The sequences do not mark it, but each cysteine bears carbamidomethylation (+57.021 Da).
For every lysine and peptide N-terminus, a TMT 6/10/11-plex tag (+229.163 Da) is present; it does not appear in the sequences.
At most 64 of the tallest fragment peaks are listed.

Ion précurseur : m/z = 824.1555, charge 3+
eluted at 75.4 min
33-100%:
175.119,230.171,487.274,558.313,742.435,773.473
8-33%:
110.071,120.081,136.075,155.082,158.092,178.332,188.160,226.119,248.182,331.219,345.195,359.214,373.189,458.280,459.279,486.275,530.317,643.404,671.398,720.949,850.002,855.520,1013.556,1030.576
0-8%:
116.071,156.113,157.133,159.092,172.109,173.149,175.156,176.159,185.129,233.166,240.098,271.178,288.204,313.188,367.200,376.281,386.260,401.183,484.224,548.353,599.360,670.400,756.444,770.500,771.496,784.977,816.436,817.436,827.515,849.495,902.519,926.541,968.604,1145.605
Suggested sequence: EQAIALLKDQEPGAFIIR (confidence 0.99)
Modified residues: only the fixed ones; Theoretical neutral mass: 2469.4361 Da; Explained intensity: 77%; Bonds covered: 15 of 17; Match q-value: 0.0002; Precursor neutral mass: 2469.445 Da; Order not shown by the fragments: P12-G13, F15-I16
Peak identities: intact tag at 230.171, b_3 at 558.313, y_1 at 175.119, y_7 at 773.473, b_2 at 487.274, b_5 at 742.435, b_1 at 359.214, b_4 at 671.398, y_9 at 1030.576, internal-PGA at 226.119, a_1 at 331.219, internal-PGAF at 373.189, a_3 at 530.317, Imm-F at 120.081, b_6 at 855.520, b_9²⁺ at 720.949, internal-PGAFI at 486.275, internal-PG at 155.082, y_9-NH3 at 1013.556, a_2 at 459.279, b_11²⁺ 13C at 850.002, a_4 at 643.404, y_1-NH3 at 158.092, y_10 at 1145.605, y_2 at 288.204, y_2-NH3 at 271.178, y_7-NH3 at 756.444, b_7 at 968.604, b_11²⁺ at 849.495, internal-AI-CO at 157.133, b_13²⁺ at 926.541, b_10²⁺ at 784.977, internal-PGAFII at 599.360, y_8 at 902.519, internal-QAI at 313.188, internal-AI at 185.129, y_4 at 548.353

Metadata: The sample was obtained from Homo sapiens. The sample: material: lower extremity artery. The protein sample was treated with trypsin for digestion. Instrument = TripleTOF 5600; fragmentation = HCD.